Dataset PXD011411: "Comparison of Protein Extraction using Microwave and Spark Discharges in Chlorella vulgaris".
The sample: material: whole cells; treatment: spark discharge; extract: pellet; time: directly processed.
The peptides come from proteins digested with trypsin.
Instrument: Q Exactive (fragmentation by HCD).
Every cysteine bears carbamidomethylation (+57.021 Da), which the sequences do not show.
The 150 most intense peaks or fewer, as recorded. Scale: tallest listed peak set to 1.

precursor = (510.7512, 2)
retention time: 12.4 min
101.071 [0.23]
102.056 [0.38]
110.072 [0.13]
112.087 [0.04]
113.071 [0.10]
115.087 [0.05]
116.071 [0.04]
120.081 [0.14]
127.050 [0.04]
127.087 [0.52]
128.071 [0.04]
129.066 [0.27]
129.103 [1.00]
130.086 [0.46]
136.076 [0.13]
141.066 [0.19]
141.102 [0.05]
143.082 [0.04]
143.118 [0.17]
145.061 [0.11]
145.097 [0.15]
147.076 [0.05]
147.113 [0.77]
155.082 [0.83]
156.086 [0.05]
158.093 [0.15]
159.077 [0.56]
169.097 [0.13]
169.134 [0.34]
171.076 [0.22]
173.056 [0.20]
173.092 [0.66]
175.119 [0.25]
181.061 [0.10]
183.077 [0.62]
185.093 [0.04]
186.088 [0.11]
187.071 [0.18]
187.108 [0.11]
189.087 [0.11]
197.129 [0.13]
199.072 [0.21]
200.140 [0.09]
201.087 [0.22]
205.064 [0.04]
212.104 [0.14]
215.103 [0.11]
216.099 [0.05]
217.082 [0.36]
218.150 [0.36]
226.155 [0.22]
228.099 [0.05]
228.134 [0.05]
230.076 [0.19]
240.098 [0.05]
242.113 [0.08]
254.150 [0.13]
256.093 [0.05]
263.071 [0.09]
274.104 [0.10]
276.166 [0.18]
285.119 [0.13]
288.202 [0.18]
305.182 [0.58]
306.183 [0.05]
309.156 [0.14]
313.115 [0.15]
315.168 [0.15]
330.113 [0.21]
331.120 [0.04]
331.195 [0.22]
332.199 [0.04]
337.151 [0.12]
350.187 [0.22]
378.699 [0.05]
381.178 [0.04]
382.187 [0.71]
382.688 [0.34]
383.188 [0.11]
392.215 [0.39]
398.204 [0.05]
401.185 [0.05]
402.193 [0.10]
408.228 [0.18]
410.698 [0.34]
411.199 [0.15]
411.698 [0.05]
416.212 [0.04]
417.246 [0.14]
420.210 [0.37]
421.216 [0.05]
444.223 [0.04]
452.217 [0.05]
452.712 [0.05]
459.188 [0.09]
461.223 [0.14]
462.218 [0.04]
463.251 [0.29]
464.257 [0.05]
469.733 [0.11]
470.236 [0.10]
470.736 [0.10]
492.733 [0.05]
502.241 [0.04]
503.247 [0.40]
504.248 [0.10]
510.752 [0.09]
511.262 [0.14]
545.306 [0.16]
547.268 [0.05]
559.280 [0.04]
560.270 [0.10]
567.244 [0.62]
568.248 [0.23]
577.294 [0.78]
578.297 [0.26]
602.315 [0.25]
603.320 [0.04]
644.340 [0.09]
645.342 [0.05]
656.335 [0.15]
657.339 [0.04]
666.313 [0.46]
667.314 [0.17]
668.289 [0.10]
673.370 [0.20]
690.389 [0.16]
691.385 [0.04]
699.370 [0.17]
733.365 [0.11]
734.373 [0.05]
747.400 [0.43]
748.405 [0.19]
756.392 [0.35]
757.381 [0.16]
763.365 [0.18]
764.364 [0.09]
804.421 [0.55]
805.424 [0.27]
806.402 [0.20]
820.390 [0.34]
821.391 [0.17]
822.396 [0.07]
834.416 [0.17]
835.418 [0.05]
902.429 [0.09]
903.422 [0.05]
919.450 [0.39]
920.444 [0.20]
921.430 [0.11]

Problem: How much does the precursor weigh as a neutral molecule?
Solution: Computed: 1019.488 Da. Method: (m/z − 1.00728) × 2.

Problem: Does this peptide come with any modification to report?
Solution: Yes, specifically deamidation on N2.

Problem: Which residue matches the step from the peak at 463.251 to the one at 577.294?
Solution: For a gap of 114.043, the match is asparagine (N), with residue mass 114.043.

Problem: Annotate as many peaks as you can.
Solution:
129.103 → y1-H2O
130.086 → y1-NH3
147.113 → y1
189.087 → a2
199.072 → b2-H2O
200.140 → y2-H2O
217.082 → b2
218.150 → y2
228.134 → GGL internal
230.076 → N[+0.9840]GG internal
256.093 → b3-H2O
274.104 → b3
305.182 → y3
306.183 → y3 isotope
313.115 → b4-H2O
392.215 → y4
463.251 → y5
464.257 → y5 isotope
502.241 → prec-NH3++
510.752 → prec++
559.280 → y6-H2O
560.270 → y6-NH3
577.294 → y6
578.297 → y6 isotope
747.400 → y8
748.405 → y8 isotope
804.421 → y9
805.424 → y9 isotope
902.429 → y10-NH3
919.450 → y10

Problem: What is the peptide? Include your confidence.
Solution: TN[+0.9840]GGLNASSAK
How sure: confident, 99%